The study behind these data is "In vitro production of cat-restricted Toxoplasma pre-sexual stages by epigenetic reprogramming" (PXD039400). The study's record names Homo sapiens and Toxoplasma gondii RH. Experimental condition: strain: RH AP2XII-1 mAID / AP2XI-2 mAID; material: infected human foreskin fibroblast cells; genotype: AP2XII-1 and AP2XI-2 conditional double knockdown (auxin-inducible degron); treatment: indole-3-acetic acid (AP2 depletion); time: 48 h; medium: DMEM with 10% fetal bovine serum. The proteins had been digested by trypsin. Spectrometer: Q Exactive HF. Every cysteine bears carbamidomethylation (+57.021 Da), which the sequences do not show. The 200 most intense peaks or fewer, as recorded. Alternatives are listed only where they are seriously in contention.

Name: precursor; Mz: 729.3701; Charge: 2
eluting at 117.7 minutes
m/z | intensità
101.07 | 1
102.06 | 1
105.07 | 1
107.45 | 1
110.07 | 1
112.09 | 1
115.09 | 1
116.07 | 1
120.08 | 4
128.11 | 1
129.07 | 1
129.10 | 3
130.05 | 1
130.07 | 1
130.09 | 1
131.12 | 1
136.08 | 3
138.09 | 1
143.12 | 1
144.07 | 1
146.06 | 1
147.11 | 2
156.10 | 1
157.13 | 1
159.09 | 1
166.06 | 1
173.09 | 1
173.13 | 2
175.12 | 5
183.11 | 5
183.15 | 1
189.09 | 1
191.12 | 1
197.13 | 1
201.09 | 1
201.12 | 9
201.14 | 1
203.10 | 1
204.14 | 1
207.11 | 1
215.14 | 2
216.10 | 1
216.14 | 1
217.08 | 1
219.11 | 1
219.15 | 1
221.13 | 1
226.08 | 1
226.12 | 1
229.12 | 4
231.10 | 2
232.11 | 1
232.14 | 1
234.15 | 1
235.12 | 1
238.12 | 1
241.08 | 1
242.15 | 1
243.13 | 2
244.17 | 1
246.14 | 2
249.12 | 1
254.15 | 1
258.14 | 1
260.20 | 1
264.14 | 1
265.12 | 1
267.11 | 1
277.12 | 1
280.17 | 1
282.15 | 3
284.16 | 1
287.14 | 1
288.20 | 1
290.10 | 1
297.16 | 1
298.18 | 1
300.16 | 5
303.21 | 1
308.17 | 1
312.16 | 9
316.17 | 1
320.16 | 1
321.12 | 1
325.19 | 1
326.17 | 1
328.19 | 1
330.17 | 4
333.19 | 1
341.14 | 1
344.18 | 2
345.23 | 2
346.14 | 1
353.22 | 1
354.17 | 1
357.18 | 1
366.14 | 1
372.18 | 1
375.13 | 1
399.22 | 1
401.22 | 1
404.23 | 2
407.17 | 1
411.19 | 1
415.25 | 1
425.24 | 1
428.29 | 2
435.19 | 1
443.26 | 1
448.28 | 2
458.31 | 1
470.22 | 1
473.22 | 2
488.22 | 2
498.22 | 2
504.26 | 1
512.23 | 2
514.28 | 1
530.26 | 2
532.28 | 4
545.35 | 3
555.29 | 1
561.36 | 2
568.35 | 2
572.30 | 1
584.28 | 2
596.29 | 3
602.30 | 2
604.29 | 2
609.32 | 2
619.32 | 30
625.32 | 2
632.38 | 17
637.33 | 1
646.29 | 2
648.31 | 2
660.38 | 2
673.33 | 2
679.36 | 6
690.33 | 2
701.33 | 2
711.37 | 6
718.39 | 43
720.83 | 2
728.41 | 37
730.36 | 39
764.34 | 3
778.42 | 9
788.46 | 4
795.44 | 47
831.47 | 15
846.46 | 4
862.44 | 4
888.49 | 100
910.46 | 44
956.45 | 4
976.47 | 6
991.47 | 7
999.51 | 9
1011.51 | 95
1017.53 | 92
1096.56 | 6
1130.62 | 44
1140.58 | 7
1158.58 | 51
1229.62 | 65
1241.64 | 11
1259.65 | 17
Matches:
- EVAFTDYSSIAVR	0.99
PTMs: none | Calculated monoisotopic mass: 1456.7198 Da | Error: +4.0 ppm | Explained intensity: 38% | Backbone bonds with an ion: 10 of 12 | Neutral mass: 1456.726 Da | Order not shown by the fragments: E1-V2, A11-V12
Peak assignments: 102.06 a1+, 112.09 Imm-R-NH3, 120.08 Imm-F, 136.08 Imm-Y, 175.12 y1+, 189.09 TD-CO internal, 191.12 AF-CO internal, 201.12 a2+, 217.08 TD internal, 219.11 AF internal, 221.13 FT-CO internal, 229.12 b2+, 249.12 FT internal, 282.15 b3-H2O+, 300.16 b3+, 320.16 AFT internal, 345.23 y3+, 435.19 AFTD internal, 458.31 y4+, 530.26 b5-H2O+, 545.35 y5+, 632.38 y6+, 778.42 y7-NH3+, 795.44 y7+, 910.46 y8+, 1011.51 y9+, 1140.58 y10-H2O+, 1158.58 y10+, 1229.62 y11+